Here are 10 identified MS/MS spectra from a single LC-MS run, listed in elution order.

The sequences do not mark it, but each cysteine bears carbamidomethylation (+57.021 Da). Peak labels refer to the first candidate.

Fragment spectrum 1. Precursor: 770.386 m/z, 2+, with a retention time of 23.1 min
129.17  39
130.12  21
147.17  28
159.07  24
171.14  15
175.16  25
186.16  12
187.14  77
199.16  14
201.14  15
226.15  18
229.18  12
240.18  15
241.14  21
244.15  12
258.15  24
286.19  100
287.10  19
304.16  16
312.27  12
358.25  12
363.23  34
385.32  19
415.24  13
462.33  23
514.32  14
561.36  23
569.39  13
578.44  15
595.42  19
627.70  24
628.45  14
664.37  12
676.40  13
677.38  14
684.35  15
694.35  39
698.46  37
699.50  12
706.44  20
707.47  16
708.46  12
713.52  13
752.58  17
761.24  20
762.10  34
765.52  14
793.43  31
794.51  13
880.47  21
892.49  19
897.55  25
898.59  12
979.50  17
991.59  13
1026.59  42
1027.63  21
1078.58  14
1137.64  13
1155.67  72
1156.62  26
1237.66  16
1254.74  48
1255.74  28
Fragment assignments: 147.17 is y_1, 363.23 is y_3, 462.33 is y_4, 561.36 is y_5, 698.46 is y_6, 897.55 is y_8, 1026.59 is y_9, 1155.67 is y_10, 578.44 is y_10^2, 1254.74 is y_11, 677.38 is y_12^2, 187.14 is b_2, 286.19 is b_3, 385.32 is b_4, 514.32 is b_5, 979.50 is b_9, 1078.58 is b_10, 129.17 is y_1-H2O, 880.47 is y_8-NH3, 1137.64 is y_10-H2O, 1237.66 is y_11-NH3, 159.07 is a_2, 258.15 is a_3 or y_2-H2O, 699.50 is y_6+i, 898.59 is y_8+i, 1027.63 is y_9+i, 1156.62 is y_10+i, 1255.74 is y_11+i
Call: DAVVEEQAHVVSEK
How sure: very strong, 99%

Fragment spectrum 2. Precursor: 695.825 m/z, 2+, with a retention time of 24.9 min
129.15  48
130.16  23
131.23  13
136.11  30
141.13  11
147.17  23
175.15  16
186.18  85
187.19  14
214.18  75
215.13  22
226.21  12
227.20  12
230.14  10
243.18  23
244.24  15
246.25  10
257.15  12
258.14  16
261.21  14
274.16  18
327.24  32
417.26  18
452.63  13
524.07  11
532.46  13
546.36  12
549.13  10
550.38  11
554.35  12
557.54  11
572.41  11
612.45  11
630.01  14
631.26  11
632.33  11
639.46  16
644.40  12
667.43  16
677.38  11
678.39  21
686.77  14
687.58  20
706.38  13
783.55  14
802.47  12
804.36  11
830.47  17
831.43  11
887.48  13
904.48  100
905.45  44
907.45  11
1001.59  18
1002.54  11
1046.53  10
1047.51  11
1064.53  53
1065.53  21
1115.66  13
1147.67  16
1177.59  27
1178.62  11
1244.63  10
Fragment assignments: 147.17 is y_1, 261.21 is y_3, 417.26 is y_5, 546.36 is y_6, 706.38 is y_7, 904.48 is y_9, 1064.53 is y_10, 1177.59 is y_11, 214.18 is b_2, 327.24 is b_3, 1244.63 is b_12, 129.15 is y_1-H2O, 243.18 is y_3-H2O, 887.48 is y_9-NH3, 1046.53 is y_10-H2O, 1047.51 is y_10-NH3, 667.43 is b_6-H2O, 186.18 is a_2, 686.77 is precursor-H2O^2, 905.45 is y_9+i, 1065.53 is y_10+i, 1178.62 is y_11+i
Call: NVICPTCEGVGGK
How sure: very strong, 99%

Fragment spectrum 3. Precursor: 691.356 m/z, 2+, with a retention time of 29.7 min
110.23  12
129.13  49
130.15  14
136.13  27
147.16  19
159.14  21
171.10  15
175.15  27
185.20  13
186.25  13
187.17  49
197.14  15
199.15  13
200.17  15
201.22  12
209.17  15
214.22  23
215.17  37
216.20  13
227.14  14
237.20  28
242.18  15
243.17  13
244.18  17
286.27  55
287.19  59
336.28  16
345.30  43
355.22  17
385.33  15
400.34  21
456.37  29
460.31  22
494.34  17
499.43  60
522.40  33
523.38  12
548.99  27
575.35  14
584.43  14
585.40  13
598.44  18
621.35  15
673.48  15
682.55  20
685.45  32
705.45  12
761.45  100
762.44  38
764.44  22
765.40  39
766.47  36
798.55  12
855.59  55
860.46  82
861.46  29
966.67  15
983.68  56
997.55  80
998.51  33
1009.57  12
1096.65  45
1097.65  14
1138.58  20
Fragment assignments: 175.15 is y_1, 345.30 is y_3, 460.31 is y_4, 575.35 is y_5, 761.45 is y_7, 860.46 is y_8, 997.55 is y_9, 499.43 is y_9^2, 1096.65 is y_10, 548.99 is y_10^2, 598.44 is y_11^2, 187.17 is b_2, 286.27 is b_3, 385.33 is b_4, 522.40 is b_5, 621.35 is b_6, 214.22 is y_2-H2O, 215.17 is y_2-NH3, 159.14 is a_2, 494.34 is a_5, 1009.57 is a_10, 682.55 is precursor-H2O^2, 110.23 is Imm-H, 523.38 is b_5+i, 762.44 is y_7+i, 861.46 is y_8+i, 998.51 is y_9+i, 1097.65 is y_10+i
Call: SVVVHVGEDDLGR
How sure: very strong, 99%

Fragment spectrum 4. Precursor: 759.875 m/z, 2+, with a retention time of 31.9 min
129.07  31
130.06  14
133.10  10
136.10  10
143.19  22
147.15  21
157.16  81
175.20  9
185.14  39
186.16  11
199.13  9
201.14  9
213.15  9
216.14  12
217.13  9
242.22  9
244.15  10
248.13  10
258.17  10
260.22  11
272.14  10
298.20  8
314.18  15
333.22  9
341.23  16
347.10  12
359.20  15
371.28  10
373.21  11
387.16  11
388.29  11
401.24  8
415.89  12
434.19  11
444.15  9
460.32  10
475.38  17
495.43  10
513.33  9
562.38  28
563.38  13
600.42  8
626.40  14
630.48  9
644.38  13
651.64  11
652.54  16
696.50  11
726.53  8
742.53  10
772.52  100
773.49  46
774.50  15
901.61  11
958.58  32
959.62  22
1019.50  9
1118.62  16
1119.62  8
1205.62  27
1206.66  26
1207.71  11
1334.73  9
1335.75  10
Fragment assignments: 147.15 is y_1, 260.22 is y_2, 388.29 is y_3, 475.38 is y_4, 562.38 is y_5, 772.52 is y_7, 901.61 is y_8, 958.58 is y_9, 1118.62 is y_10, 1205.62 is y_11, 1334.73 is y_12, 185.14 is b_2, 314.18 is b_3, 401.24 is b_4, 129.07 is y_1-H2O, 242.22 is y_2-H2O, 371.28 is y_3-NH3, 157.16 is a_2, 373.21 is a_4, 563.38 is y_5+i, 773.49 is y_7+i, 959.62 is y_9+i, 1119.62 is y_10+i
Call: AIESCGEPLSSQIK
How sure: very strong, 99%

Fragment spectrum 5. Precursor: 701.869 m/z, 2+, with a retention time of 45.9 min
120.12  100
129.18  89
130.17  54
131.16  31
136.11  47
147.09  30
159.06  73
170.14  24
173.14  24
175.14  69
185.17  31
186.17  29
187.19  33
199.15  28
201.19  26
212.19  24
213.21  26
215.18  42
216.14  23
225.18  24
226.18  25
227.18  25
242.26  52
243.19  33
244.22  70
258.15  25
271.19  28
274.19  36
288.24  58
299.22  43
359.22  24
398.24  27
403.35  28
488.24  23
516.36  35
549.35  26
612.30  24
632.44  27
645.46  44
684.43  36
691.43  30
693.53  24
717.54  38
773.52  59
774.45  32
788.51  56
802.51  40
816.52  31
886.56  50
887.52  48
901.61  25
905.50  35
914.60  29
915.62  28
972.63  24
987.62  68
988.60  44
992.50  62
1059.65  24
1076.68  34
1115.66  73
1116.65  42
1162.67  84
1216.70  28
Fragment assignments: 175.14 is y_1, 274.19 is y_2, 403.35 is y_3, 516.36 is y_4, 645.46 is y_5, 773.52 is y_6, 886.56 is y_7, 987.62 is y_8, 1115.66 is y_9, 1216.70 is y_10, 288.24 is b_2, 549.35 is y_9-H2O^2, 271.19 is b_2-NH3, 398.24 is b_3-H2O, 612.30 is b_5-H2O, 972.63 is a_8, 774.45 is y_6+i, 988.60 is y_8+i, 1116.65 is y_9+i
Call: WTQTLQEIEVR
How sure: very strong, 99%

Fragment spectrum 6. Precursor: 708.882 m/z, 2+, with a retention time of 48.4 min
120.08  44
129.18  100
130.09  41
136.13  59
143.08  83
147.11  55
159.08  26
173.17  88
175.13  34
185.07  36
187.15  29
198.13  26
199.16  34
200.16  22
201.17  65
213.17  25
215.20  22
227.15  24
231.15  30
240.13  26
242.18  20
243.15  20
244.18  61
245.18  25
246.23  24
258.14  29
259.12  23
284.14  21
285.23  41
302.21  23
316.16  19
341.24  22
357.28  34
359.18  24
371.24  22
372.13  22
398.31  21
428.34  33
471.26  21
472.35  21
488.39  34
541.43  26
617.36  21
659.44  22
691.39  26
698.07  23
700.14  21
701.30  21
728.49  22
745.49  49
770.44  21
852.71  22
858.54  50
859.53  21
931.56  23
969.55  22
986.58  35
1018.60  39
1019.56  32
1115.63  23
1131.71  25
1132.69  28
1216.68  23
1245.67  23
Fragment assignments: 147.11 is y_1, 246.23 is y_2, 488.39 is y_4, 617.36 is y_5, 745.49 is y_6, 858.54 is y_7, 986.58 is y_8, 1115.63 is y_9, 1216.68 is y_10, 201.17 is b_2, 302.21 is b_3, 129.18 is y_1-H2O, 357.28 is y_3-H2O, 471.26 is y_4-NH3, 969.55 is y_8-NH3, 284.14 is b_3-H2O, 541.43 is b_5-H2O, 173.17 is a_2, 700.14 is precursor-H2O^2, 859.53 is y_7+i
Call: SLTEQIQEIEVK
How sure: very strong, 99%

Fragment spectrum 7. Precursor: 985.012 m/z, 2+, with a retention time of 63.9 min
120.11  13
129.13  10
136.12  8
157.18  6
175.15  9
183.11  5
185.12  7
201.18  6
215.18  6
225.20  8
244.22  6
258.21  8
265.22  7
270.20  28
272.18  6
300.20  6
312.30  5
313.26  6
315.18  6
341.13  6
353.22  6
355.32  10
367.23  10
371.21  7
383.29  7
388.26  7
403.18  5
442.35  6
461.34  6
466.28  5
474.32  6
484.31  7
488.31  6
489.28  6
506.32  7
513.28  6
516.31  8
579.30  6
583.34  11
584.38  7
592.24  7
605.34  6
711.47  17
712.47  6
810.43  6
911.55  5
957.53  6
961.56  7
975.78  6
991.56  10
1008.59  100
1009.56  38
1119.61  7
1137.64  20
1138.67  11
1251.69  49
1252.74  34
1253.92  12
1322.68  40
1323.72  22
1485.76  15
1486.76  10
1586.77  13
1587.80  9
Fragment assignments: 175.15 is y_1, 583.34 is y_4, 711.47 is y_5, 810.43 is y_6, 911.55 is y_7, 1008.59 is y_8, 1137.64 is y_9, 1251.69 is y_10, 1322.68 is y_11, 1485.76 is y_12, 1586.77 is y_13, 270.20 is b_3, 383.29 is b_4, 484.31 is b_5, 961.56 is b_9, 991.56 is y_8-NH3, 1119.61 is y_9-H2O, 466.28 is b_5-H2O, 129.13 is a_2, 355.32 is a_4, 120.11 is Imm-F, 136.12 is Imm-Y, 712.47 is y_5+i, 1009.56 is y_8+i, 1138.67 is y_9+i, 1252.74 is y_10+i, 1323.72 is y_11+i, 1486.76 is y_12+i, 1587.80 is y_13+i
Call: VGLITYANEPTVQFNFR
How sure: very strong, 99%

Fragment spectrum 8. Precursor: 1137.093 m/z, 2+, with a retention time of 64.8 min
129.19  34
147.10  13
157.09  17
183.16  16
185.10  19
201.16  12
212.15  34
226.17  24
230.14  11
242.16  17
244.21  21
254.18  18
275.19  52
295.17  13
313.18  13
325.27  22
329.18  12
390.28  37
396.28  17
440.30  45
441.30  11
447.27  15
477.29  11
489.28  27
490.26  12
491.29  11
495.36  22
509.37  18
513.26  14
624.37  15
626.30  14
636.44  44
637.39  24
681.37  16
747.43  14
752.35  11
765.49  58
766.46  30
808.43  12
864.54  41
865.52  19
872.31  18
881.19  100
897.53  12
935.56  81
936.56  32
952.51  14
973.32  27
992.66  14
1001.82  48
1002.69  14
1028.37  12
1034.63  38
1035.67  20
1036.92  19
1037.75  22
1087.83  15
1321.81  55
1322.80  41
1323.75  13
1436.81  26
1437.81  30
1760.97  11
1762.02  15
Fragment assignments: 147.10 is y_1, 275.19 is y_2, 390.28 is y_3, 489.28 is y_4, 636.44 is y_5, 765.49 is y_6, 864.54 is y_7, 935.56 is y_8, 1034.63 is y_9, 1321.81 is y_11, 1436.81 is y_12, 1760.97 is y_15, 881.19 is y_15^2, 973.32 is y_17^2, 1001.82 is y_18^2, 1087.83 is y_20^2, 201.16 is b_2, 329.18 is b_4, 513.26 is b_6, 952.51 is b_10, 129.19 is y_1-H2O, 747.43 is y_6-H2O, 992.66 is y_18-H2O^2, 183.16 is b_2-H2O, 254.18 is b_3-H2O, 495.36 is b_6-H2O, 244.21 is a_3, 637.39 is y_5+i, 766.46 is y_6+i, 865.52 is y_7+i, 936.56 is y_8+i, 1035.67 is y_9+i, 1322.80 is y_11+i
Call: VTAGPSPNLDWTVAVEFVDKK
How sure: very strong, 99%

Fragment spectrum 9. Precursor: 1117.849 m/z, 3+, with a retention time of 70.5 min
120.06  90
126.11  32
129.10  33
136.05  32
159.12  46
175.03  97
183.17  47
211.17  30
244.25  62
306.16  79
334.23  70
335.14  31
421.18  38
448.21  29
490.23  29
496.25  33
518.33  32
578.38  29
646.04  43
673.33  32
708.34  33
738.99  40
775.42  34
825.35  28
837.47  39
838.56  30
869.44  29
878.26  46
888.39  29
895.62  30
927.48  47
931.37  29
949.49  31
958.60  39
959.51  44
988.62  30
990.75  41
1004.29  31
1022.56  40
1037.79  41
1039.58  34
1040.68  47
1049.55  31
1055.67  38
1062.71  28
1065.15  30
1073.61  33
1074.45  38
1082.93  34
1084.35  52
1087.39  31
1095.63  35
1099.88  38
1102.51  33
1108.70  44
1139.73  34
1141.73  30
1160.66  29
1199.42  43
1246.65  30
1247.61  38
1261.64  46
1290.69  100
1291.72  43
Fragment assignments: 448.21 is y_4, 708.34 is y_6, 837.47 is y_7, 1290.69 is y_11, 878.26 is y_15^2, 1055.67 is y_18^2, 1084.35 is y_19^2, 1141.73 is y_20^2, 1199.42 is y_21^2, 334.23 is b_2, 421.18 is b_3, 211.17 is b_3^2, 129.10 is y_1-H2O, 1062.71 is y_9-NH3, 825.35 is y_14-H2O^2, 306.16 is a_2, 120.06 is Imm-F, 136.05 is Imm-Y, 159.12 is Imm-W, 1291.72 is y_11+i
Call: FWSNGYTVDDGELLSFDDPNNKEFLDSVK
How sure: strong, 90%

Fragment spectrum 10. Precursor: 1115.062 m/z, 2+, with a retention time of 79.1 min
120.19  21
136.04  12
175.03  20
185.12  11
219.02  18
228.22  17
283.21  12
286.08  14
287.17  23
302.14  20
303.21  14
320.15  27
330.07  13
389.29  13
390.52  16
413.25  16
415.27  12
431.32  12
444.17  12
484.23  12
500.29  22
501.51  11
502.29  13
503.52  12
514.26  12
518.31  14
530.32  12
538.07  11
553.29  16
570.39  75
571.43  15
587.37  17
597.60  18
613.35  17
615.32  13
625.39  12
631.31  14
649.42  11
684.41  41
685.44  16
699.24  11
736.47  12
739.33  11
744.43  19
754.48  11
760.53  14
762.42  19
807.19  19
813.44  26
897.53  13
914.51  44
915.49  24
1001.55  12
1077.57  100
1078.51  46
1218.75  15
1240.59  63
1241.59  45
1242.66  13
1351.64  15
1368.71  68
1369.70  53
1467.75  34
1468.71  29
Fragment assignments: 175.03 is y_1, 570.39 is y_5, 684.41 is y_6, 813.44 is y_7, 914.51 is y_8, 1077.57 is y_9, 1240.59 is y_10, 1368.71 is y_11, 1467.75 is y_12, 219.02 is b_2, 320.15 is b_3, 649.42 is b_6, 762.42 is b_7, 553.29 is y_5-NH3, 897.53 is y_8-NH3, 1351.64 is y_11-NH3, 302.14 is b_3-H2O, 415.27 is b_4-H2O, 502.29 is b_5-H2O, 631.31 is b_6-H2O, 744.43 is b_7-H2O, 136.04 is Imm-Y, 571.43 is y_5+i, 685.44 is y_6+i, 915.49 is y_8+i, 1078.51 is y_9+i, 1241.59 is y_10+i, 1369.70 is y_11+i, 1468.71 is y_12+i
Call: FATLSELVQYYTENPGQLR
How sure: very strong, 99%

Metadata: Derived from Exaiptasia diaphana. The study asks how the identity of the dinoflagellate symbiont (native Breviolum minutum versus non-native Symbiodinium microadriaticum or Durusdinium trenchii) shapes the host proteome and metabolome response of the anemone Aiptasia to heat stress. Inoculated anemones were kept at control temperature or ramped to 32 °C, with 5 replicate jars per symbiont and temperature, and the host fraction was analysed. Experimental condition: material: host tissue fraction (symbionts removed). Enzyme: trypsin. The measurements used Orbitrap Fusion Lumos as the mass spectrometer and HCD for fragmentation. The fragment scans are low resolution (about ±0.5 m/z).